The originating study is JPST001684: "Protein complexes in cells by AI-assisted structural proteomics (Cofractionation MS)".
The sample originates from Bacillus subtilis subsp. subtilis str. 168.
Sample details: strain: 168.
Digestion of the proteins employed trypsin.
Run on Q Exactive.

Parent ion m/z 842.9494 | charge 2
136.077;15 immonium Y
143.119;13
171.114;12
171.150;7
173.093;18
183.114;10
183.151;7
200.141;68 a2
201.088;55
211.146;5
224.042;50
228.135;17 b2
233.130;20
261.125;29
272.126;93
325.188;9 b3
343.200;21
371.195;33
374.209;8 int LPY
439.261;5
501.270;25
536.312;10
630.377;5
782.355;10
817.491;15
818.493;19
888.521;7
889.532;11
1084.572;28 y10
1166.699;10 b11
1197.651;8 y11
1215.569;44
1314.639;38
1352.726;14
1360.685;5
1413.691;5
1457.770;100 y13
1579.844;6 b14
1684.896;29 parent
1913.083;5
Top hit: NLPYIGVLKPAVYES with a sodium ion in place of a proton (+21.982 Da); the site is not settled
Est. probability: 40%
Lower-ranked matches: n/a
Measured neutral mass: 1683.884 Da